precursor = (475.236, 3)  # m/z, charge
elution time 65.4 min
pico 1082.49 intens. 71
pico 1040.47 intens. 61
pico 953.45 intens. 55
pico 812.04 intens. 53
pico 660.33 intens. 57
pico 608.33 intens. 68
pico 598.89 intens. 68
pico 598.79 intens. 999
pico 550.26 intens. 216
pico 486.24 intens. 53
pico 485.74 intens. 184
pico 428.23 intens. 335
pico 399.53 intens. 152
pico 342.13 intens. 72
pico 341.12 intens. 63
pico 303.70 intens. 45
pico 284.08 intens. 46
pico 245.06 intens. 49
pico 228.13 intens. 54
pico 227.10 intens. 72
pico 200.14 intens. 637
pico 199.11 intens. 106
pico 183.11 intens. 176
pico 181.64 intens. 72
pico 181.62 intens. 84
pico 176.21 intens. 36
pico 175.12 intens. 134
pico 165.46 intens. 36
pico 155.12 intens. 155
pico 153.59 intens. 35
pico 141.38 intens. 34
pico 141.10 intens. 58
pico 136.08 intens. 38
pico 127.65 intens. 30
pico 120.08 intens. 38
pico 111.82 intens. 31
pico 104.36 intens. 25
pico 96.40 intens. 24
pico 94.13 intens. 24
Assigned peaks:
175.12,y1
428.23,y6²⁺
485.74,y7²⁺
550.26,y8²⁺
598.79,y9²⁺
399.53,y9³⁺
228.13,b2
608.33,y4-NH3
953.45,y7-NH3
1082.49,y8-NH3
200.14,a2
199.11,internal PE-CO
227.10,internal PE
342.13,internal PED
120.08,immonium F
Peptide matches:
* NLPEDTEFFRR (high)
PTMs: none
Elemental formula: C63H94N18O20
Theoretical neutral mass: 1422.6892 Da
Bonds covered: 5 of 10

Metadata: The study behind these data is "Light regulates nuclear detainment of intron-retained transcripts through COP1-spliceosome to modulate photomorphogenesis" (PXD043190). The sample originates from Arabidopsis thaliana. Experimental condition: genotype: DCS1 overexpression (YFP tag); treatment: immunoprecipitation bait DCS1 (YFP tag). Cleavage enzyme: trypsin. Peptides were fragmented with HCD and the spectra were recorded on Orbitrap Fusion.